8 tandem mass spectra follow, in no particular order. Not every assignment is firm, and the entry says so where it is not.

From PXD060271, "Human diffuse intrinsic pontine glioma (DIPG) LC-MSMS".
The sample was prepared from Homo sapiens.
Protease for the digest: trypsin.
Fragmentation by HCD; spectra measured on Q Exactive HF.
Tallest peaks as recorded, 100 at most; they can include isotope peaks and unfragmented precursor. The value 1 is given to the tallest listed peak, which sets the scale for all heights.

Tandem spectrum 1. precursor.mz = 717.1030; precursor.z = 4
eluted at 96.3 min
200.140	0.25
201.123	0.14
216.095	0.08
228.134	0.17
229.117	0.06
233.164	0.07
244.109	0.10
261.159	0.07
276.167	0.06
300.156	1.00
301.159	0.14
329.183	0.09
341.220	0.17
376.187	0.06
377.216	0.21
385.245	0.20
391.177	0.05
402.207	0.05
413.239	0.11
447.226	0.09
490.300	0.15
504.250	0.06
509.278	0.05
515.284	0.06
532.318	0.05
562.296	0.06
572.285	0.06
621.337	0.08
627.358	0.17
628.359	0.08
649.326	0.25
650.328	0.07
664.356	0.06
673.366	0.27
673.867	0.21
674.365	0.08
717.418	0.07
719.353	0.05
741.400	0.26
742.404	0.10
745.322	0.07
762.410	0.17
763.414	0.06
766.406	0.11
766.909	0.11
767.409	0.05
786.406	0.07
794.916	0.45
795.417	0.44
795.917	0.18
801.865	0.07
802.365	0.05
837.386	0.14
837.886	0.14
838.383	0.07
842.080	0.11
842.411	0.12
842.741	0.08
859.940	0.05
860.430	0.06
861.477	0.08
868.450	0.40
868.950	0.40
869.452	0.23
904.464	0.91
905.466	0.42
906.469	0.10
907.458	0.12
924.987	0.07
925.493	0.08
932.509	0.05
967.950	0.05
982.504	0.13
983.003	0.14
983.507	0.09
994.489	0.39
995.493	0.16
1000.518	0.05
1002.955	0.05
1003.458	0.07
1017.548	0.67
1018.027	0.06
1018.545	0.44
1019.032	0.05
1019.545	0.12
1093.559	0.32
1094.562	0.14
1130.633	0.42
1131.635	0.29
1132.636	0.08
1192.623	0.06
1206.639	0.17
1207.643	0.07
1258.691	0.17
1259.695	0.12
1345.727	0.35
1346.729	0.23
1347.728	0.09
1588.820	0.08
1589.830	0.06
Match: NLNPHSTMDSILGALAPYAVLSSSNVR and a calcium ion in place of two protons (+37.947 Da), position not fixed by the fragments (low)
Measured neutral mass: 2864.383 Da
Fragment ions: 200.14 [a2+] | 228.13 [b2+] | 562.30 [y5+] | 649.33 [y6+] | 650.33 [y6+ iso1] | 745.32 [b14++] | 762.41 [y7+] | 763.41 [y7+ iso1] | 801.87 [b15++] | 802.37 [b15++ iso1] | 837.39 [b16++] | 837.89 [b16++ iso1] | 838.38 [b16++ iso2] | 842.08 [y24+++] | 842.41 [y24+++ iso1] | 842.74 [y24+++ iso2] | 861.48 [y8+] | 932.51 [y9+] | 1002.96 [b19++] | 1003.46 [b19++ iso1] | 1192.62 [y11+]

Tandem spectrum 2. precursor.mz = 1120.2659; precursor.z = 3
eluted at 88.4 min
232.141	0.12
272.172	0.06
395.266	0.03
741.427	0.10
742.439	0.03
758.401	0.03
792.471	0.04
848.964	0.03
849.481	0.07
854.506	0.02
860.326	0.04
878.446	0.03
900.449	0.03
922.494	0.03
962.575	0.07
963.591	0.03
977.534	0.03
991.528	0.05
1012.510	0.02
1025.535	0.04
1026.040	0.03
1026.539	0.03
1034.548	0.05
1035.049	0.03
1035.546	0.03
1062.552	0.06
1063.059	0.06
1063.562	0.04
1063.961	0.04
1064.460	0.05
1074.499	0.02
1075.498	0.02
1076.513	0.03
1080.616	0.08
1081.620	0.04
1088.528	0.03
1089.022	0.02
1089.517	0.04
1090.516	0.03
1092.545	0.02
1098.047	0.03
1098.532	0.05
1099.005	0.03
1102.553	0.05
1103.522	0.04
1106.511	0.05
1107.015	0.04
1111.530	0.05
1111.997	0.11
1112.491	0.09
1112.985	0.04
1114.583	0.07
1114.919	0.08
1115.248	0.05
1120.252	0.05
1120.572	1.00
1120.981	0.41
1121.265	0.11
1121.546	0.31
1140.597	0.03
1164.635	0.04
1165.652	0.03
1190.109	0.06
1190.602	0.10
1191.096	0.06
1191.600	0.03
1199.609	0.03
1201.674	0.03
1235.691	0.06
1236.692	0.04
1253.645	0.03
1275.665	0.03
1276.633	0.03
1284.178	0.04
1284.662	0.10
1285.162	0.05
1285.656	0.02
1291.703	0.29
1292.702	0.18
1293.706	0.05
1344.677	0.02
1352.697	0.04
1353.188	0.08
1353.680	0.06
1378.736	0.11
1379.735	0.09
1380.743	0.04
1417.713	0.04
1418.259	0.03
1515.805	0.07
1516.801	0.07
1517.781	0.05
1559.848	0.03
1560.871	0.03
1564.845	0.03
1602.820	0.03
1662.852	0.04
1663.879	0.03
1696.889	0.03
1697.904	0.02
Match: VLLSLEHGLW(+15.99)APNLHFHSPNPEIPALLDGR (fairly high)
Explained intensity: 44%; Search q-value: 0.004; Source protein: Fatty acid synthase (FASN, P49327); Residues: 344-373; Protein's organism: Homo sapiens; Measured neutral mass: 3357.776 Da
Fragment ions: 232.14 [y2+] | 395.27 [b4-H2O+] | 741.43 [y7+] | 758.40 [y14++] | 792.47 [b7+] | 848.96 [b15++] | 849.48 [b8+] | 854.51 [y8+] | 900.45 [y16++] | 922.49 [b16++] | 962.58 [b9+] | 1025.54 [b18-H2O++] | 1026.04 [b18-H2O++ iso1] | 1026.54 [b18-H2O++ iso2] | 1034.55 [b18++] | 1035.05 [b18++ iso1] | 1035.55 [b18++ iso2] | 1062.55 [y19++] | 1063.06 [y19++ iso1] | 1063.56 [y19++ iso2] | 1080.62 [y10+] | 1081.62 [y10+ iso1] | 1114.58 [p-NH3+++] | 1114.92 [p-NH3+++ iso1] | 1115.25 [p-NH3+++ iso2] | 1164.64 [b10+] | 1190.11 [y21-H2O++] | 1190.60 [y21-NH3++] | 1191.10 [y21-NH3++ iso1] | 1191.60 [y21-NH3++ iso2] | 1235.69 [b11+] | 1236.69 [b11+ iso1] | 1275.67 [y23-NH3++] | 1284.18 [y23++] | 1291.70 [y12+] | 1292.70 [y12+ iso1] | 1293.71 [y12+ iso2] | 1352.70 [y24++] | 1353.19 [y24++ iso1] | 1353.68 [y24++ iso2] | 1378.74 [y13+] | 1379.74 [y13+ iso1] | 1380.74 [y13+ iso2] | 1515.81 [y14+] | 1516.80 [y14+ iso1] | 1559.85 [b14+] | 1662.85 [y15+] | 1696.89 [b15+] | 1697.90 [b15+ iso1]

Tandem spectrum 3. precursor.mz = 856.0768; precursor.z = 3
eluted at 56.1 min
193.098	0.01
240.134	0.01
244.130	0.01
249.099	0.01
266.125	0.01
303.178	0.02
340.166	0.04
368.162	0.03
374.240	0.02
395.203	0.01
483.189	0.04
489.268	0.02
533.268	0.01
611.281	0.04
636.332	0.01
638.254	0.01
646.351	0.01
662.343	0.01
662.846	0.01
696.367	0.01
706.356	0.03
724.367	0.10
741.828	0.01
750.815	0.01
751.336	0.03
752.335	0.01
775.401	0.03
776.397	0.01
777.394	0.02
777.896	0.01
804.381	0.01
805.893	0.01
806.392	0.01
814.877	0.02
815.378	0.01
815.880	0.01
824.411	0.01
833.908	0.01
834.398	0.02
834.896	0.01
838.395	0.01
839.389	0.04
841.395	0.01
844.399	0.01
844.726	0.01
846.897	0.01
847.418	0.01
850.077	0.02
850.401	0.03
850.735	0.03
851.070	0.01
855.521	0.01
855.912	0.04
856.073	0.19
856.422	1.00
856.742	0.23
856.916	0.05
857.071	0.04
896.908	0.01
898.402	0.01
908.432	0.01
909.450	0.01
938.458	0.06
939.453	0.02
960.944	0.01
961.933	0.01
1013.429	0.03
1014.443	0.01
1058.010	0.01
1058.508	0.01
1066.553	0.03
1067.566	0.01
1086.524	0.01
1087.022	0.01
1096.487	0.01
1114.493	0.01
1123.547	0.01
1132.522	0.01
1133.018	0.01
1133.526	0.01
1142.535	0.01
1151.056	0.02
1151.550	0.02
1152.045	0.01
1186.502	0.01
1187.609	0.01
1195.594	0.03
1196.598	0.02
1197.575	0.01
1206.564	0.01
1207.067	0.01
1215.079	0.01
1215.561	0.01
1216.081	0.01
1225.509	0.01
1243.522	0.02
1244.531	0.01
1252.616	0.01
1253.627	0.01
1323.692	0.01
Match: HQEGE(+57.02)IFDTEKEKYEITEQR (low); alternatively HQE(+57.02)GEIFDTEKEKYEITEQR (very low)
Measured neutral mass: 2565.209 Da
Fragment ions (top candidate): 249.10 [b2-NH3+] | 266.13 [b2+] | 303.18 [y2+] | 533.27 [y4+] | 638.25 [b5+] | 646.35 [y5+] | 662.34 [y10++] | 662.85 [y10++ iso1] | 741.83 [b12-H2O++] | 751.34 [b6+] | 752.34 [b6+ iso1] | 775.40 [y6+] | 776.40 [y6+ iso1] | 777.39 [y12++] | 777.90 [y12++ iso1] | 814.88 [b13++] | 815.38 [b13++ iso1] | 815.88 [b13++ iso2] | 850.08 [p-H2O+++] | 850.40 [p-NH3+++] | 850.74 [p-NH3+++ iso1] | 851.07 [p-NH3+++ iso2] | 856.07 [p+++] | 898.40 [b7+] | 908.43 [y14++] | 938.46 [y7+] | 939.45 [y7+ iso1] | 960.94 [b15++] | 1013.43 [b8+] | 1058.01 [y16++] | 1058.51 [y16++ iso1] | 1066.55 [y8+] | 1086.52 [y17++] | 1087.02 [y17++ iso1] | 1114.49 [b9+] | 1132.52 [b18++] | 1133.02 [b18++ iso1] | 1133.53 [b18++ iso2] | 1142.54 [y18-NH3++] | 1151.06 [y18++] | 1151.55 [y18++ iso1] | 1152.05 [y18++ iso2] | 1195.59 [y9+] | 1196.60 [y9+ iso1] | 1206.56 [y19-NH3++] | 1207.07 [y19-NH3++ iso1] | 1215.08 [y19++] | 1225.51 [b10-H2O+] | 1243.52 [b10+] | 1244.53 [b10+ iso1] | 1323.69 [y10+]

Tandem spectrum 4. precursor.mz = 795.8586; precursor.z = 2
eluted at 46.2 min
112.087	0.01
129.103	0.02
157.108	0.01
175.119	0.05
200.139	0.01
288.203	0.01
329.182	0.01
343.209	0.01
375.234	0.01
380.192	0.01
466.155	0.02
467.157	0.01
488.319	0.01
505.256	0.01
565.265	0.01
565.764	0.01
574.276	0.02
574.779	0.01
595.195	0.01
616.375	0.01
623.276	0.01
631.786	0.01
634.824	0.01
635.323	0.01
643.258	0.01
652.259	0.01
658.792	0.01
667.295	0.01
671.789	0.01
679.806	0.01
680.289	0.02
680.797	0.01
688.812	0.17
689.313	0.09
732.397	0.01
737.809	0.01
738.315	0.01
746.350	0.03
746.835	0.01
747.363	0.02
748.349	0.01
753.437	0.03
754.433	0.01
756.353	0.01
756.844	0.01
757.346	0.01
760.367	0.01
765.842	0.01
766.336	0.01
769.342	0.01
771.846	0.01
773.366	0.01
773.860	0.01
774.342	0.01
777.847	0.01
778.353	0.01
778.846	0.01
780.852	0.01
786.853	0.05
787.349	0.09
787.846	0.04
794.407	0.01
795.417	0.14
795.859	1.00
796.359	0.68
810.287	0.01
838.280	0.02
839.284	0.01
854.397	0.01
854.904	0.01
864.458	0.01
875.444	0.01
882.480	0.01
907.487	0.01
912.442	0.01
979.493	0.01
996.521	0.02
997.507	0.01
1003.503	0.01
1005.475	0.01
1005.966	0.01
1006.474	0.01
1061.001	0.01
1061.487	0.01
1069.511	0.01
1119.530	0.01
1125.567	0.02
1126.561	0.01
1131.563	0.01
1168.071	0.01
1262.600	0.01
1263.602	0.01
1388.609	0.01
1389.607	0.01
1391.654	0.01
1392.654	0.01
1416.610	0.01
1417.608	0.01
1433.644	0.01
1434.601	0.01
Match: none found
Measured neutral mass: 1589.703 Da

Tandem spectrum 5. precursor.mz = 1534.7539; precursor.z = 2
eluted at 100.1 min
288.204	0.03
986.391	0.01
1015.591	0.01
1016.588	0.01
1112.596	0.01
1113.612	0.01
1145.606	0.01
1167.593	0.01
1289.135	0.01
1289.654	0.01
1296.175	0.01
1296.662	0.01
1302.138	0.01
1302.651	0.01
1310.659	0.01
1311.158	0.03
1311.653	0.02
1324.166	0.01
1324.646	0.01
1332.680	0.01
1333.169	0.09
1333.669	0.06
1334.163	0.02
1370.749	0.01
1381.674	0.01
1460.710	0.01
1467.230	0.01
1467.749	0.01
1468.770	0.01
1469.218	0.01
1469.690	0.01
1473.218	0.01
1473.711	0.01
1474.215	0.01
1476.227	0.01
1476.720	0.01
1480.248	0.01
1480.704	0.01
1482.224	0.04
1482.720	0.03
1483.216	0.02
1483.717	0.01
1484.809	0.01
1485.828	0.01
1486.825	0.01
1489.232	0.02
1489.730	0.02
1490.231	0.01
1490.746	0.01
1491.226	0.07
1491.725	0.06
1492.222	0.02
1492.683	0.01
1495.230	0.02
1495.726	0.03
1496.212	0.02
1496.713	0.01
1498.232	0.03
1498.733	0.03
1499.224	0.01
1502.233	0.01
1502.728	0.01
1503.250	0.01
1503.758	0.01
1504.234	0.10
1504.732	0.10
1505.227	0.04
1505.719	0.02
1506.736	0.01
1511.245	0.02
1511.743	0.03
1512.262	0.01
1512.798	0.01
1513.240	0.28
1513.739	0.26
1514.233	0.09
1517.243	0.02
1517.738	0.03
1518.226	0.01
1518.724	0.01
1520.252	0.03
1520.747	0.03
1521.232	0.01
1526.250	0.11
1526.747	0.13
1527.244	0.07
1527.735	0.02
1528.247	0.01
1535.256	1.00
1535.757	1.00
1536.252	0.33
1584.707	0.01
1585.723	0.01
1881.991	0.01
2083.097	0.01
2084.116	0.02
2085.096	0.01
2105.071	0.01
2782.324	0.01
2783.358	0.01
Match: no peptide assigned
Measured neutral mass: 3067.493 Da

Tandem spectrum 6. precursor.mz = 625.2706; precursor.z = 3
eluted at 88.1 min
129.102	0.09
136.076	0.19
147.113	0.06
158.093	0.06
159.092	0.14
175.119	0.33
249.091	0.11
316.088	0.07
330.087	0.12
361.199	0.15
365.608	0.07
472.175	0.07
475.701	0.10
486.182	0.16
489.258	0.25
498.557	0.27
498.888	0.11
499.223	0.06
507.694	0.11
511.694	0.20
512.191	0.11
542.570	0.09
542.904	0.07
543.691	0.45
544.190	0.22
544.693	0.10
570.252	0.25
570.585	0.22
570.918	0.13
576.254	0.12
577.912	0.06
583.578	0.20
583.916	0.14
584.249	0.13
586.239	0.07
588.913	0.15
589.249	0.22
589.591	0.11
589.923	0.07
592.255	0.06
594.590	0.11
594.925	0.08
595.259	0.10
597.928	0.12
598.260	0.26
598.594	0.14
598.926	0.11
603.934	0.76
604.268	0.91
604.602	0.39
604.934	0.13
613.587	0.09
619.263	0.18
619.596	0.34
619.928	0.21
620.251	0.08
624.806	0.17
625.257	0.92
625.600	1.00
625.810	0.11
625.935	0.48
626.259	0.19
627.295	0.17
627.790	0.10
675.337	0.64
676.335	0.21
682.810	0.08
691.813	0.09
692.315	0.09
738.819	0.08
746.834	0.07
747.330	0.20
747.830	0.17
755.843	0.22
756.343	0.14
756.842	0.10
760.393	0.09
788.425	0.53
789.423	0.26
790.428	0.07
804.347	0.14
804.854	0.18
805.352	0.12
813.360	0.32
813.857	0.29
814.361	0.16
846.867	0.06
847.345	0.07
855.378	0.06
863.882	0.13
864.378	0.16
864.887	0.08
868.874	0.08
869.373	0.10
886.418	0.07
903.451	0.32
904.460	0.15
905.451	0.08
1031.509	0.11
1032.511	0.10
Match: M(+15.99)TDQEAIQDLWQWR + a potassium ion in place of a proton (+37.956 Da) (site open) (fairly high)
Source protein: Nucleophosmin (NPM1, P06748); Residues: 278-291; Protein's organism: Homo sapiens; Measured neutral mass: 1872.790 Da
Fragment ions: 158.09 [y1-NH3+] | 159.09 [W immonium] | 175.12 [y1+] | 249.09 [b2+] | 361.20 [y2+] | 489.26 [y3+] | 603.93 [p-CH4SO+++] | 604.27 [p-CH4SO+++ iso1] | 604.60 [p-CH4SO+++ iso2] | 604.93 [p-CH4SO+++ iso3] | 619.26 [p-H2O+++] | 619.60 [p-NH3+++] | 619.93 [p-NH3+++ iso1] | 675.34 [y4+] | 676.34 [y4+ iso1] | 682.81 [y10-H2O++] | 691.81 [y10++] | 692.32 [y10++ iso1] | 746.83 [y11-H2O++] | 747.33 [y11-NH3++] | 747.83 [y11-NH3++ iso1] | 755.84 [y11++] | 756.34 [y11++ iso1] | 756.84 [y11++ iso2] | 788.43 [y5+] | 789.42 [y5+ iso1] | 790.43 [y5+ iso2] | 804.35 [y12-H2O++] | 804.85 [y12-NH3++] | 805.35 [y12-NH3++ iso1] | 813.36 [y12++] | 813.86 [y12++ iso1] | 814.36 [y12++ iso2] | 855.38 [y13-NH3++] | 863.88 [y13++] | 864.38 [y13++ iso1] | 864.89 [y13++ iso2] | 886.42 [y6-NH3+] | 903.45 [y6+] | 904.46 [y6+ iso1] | 1031.51 [y7+] | 1032.51 [y7+ iso1]

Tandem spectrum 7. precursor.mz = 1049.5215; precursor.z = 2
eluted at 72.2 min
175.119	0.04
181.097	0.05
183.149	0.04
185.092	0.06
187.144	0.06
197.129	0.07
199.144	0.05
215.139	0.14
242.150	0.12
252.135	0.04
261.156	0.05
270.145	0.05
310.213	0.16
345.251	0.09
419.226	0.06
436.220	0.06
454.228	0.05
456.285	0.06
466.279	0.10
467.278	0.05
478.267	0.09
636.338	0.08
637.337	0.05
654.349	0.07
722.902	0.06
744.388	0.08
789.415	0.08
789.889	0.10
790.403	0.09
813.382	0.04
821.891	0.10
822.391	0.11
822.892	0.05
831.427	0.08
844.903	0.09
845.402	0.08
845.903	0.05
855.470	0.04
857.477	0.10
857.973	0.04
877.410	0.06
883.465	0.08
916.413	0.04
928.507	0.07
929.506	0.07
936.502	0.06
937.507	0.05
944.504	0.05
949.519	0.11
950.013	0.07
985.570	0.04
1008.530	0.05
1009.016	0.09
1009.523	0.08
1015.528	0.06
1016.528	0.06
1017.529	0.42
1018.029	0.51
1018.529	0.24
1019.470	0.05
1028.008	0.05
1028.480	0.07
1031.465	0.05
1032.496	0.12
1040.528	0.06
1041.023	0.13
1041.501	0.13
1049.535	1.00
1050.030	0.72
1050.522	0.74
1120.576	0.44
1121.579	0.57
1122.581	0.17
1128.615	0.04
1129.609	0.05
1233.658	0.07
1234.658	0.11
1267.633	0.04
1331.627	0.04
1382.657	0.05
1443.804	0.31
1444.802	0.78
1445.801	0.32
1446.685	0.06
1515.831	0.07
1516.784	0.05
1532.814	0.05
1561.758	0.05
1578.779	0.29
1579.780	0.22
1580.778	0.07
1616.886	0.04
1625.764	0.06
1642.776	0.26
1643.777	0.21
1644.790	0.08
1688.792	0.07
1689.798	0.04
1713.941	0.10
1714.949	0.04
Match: LTLQPVDNSTISLQM(+15.99)GTNK and a sodium ion in place of a proton (+21.982 Da), position not fixed by the fragments (fairly high)
Source protein: Calponin-3 (CNN3, Q15417); Residues: 233-251; Protein's organism: Homo sapiens; Measured neutral mass: 2097.028 Da
Fragment ions: 187.14 [a2+] | 197.13 [b2-H2O+] | 215.14 [b2+] | 261.16 [y2+] | 310.21 [b3-H2O+] | 419.23 [y4+] | 456.29 [b4+] | 789.42 [b7+] | 789.89 [y15-CH4SO++] | 813.38 [y15-NH3++] | 821.89 [y15++] | 822.39 [y15++ iso1] | 822.89 [y15++ iso2] | 877.41 [y8-NH3+] | 1017.53 [p-CH4SO++] | 1018.03 [p-CH4SO++ iso1] | 1018.53 [p-CH4SO++ iso2] | 1040.53 [p-H2O++] | 1041.02 [p-NH3++] | 1049.54 [p++] | 1050.03 [p++ iso1] | 1382.66 [y13-CH4SO+] | 1532.81 [b14+] | 1578.78 [y15-CH4SO+] | 1579.78 [y15-CH4SO+ iso1] | 1580.78 [y15-CH4SO+ iso2] | 1625.76 [y15-NH3+] | 1642.78 [y15+] | 1643.78 [y15+ iso1] | 1644.79 [y15+ iso2]

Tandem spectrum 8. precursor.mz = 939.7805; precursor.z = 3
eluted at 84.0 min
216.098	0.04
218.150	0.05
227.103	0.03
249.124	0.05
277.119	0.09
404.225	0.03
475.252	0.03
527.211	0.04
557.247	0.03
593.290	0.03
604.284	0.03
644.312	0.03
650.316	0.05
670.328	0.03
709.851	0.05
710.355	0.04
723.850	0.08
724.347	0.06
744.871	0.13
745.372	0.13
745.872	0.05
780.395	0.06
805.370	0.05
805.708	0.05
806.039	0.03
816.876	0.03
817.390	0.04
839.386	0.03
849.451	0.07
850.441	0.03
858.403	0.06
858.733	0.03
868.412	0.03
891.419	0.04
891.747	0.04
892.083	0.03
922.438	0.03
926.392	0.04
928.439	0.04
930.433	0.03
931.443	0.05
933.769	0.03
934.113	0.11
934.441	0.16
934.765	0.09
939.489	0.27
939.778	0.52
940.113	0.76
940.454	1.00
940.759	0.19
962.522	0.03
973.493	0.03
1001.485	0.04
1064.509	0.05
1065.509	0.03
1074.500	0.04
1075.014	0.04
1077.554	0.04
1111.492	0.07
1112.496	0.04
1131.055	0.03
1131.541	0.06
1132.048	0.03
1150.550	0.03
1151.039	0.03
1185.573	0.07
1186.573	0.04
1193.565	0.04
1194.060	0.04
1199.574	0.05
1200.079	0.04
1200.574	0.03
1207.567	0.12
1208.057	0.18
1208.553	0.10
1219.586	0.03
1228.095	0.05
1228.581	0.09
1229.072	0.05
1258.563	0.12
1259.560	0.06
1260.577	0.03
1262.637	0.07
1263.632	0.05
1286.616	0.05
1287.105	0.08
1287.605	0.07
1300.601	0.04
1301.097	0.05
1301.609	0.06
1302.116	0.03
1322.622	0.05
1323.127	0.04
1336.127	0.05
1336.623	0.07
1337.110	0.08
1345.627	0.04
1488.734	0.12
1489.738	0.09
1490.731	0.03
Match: no peptide assigned
Measured neutral mass: 2816.320 Da